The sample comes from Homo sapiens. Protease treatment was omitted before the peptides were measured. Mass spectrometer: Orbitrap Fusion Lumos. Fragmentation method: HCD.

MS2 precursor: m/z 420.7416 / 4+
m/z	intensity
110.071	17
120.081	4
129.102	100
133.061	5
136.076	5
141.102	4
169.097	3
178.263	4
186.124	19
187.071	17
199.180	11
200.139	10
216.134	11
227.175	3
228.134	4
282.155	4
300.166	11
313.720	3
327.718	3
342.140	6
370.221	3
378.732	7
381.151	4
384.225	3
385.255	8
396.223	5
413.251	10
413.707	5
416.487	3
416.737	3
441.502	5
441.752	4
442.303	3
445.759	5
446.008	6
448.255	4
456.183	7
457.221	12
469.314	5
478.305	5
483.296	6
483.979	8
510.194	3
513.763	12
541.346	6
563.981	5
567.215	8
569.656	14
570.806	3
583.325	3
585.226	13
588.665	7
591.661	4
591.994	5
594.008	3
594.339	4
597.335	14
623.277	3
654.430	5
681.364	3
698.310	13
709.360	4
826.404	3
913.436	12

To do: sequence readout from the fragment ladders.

At charge 4+, a precursor m/z of 420.7416 gives a neutral mass of 1678.937 Da.

y ions read from the C-terminal end; the starting point is water plus a proton (19.018):
y? 342.140: +323.122 = possibly H + W
y? 456.183: +114.043 = N
y? 585.226: +129.043 = E
y? 698.310: +113.084 = L/I
y? 826.404: +128.094 = K
y? 913.436: +87.032 = S
The last y ion falls 766.51 short of MH+, which corresponds to a gap of unknown composition

b ladder, starting at 1.007 for a proton, read from the N-terminus:
b2 186.124: +185.117 = possibly G + K
b3 300.166: +114.042 = N
b4 413.251: +113.085 = L/I
b5 541.346: +128.095 = K
b6 654.430: +113.084 = L/I

Given the precursor mass, the b ion at 654.430 and the y ion at 913.436 break bonds that are 113.09 apart: L/I

These steps get as far as [gap 185.117]NLKLLSKLEN[gap 323.122], leaving the gaps open. Each L may be isoleucine.

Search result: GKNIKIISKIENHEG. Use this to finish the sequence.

185.117 = GK (calculated 185.116)
323.122 = HEG (calculated 323.123)
The peptide's calculated mass is 1678.937 Da.

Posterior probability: 99%
Explained peaks: 110.071 = immonium H, 169.097 = b2-NH3+, 186.124 = b2+, 187.071 = y2-H2O+, 282.155 = b3-H2O+, 300.166 = b3+, 327.718 = b6++, 342.140 = y3+, 381.151 = int ENH, 385.255 = a4+, 396.223 = b4-NH3+, 413.251 = b4+, 413.707 = y7++, 416.487 = precursor-NH3++++, 416.737 = precursor-NH3++++ M+1, 442.303 = int KIIS, 456.183 = y4+, 457.221 = y8++, 469.314 = int NIKI, 510.194 = int ENHE, 513.763 = y9++, 541.346 = b5+, 567.215 = y5-H2O+, 585.226 = y5+, 654.430 = b6+, 698.310 = y6+, 826.404 = y7+, 913.436 = y8+